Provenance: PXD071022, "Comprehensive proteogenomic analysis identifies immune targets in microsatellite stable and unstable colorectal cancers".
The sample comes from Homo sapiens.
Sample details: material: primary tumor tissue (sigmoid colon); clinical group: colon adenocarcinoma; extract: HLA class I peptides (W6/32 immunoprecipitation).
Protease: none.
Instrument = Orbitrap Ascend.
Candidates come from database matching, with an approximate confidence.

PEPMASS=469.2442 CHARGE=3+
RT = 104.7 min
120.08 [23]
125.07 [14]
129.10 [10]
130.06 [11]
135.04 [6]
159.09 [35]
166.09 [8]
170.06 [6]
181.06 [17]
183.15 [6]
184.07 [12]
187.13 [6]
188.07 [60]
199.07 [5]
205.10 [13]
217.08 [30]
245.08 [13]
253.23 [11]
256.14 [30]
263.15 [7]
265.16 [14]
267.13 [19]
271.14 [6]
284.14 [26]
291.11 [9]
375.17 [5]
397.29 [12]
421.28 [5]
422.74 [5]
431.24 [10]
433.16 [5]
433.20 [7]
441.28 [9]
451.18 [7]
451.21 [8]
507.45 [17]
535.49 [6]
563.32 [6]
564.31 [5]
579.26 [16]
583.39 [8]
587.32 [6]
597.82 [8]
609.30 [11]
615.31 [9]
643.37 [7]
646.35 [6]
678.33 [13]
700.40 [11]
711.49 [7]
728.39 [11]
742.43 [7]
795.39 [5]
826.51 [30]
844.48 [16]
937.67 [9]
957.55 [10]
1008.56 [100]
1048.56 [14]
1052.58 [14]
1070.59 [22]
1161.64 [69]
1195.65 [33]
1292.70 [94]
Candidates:
#1 DEIRTLVKDMW	firm, 99%
PTMs: none
Calculated mass: 1404.7071 Da
Precursor mass error: +2.6 ppm
Share of listed intensity explained: 27%
Bond coverage: 7 of 10
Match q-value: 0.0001
Protein match: DNA replication complex GINS protein PSF2 (GINS2, Q9Y248)
Protein's organism: Homo sapiens
Order taken from the database: D1-E2, R4-T5, K8-D9
Assigned peaks: 205.10 [y(1) +W]; 579.26 [y(4) +KDM]; 678.33 [y(5) +V]; 1048.56 [y(8) +RTL]; 1161.64 [y(9) +I]; 245.08 [b(2) +DE]; 615.31 [b(5) +IRT]; 728.39 [b(6) +L]; 1070.59 [b(9) +VKD]; 1052.58 [b(9)-H2O]; 217.08 [a(2)]; 587.32 [a(5)]; 700.40 [a(6)]; 375.17 [internal KDM]; 159.09 [imm W]